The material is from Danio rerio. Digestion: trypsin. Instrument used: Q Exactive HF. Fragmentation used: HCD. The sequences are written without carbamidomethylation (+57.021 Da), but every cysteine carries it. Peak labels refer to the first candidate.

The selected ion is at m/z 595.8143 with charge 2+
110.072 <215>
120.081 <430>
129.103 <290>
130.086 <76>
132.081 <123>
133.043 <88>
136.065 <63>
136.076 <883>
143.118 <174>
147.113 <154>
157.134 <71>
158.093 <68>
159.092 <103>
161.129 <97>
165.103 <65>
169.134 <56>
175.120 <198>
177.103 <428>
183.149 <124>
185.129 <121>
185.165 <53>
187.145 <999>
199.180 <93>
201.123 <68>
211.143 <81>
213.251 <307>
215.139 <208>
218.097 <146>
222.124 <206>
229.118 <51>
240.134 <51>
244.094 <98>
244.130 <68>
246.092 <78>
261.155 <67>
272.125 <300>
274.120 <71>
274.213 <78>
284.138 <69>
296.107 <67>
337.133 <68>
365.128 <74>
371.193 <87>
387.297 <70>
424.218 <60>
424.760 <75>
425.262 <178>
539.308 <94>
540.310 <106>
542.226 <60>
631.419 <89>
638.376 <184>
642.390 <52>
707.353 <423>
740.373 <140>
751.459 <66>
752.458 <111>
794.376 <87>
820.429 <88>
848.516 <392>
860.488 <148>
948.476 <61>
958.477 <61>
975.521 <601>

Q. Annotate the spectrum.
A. y1 147.11; y2 261.16; y3 424.22; y5 707.35; y6 820.43; b3 272.13; b4 371.19; y1-H2O 129.10; y1-NH3 130.09; a3 244.13; imm(Y) 136.08; imm(W) 159.09

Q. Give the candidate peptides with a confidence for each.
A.
1. GDVVIPWYNK, very high, 99%

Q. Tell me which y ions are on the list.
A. y1, y2, y3, y5 and y6.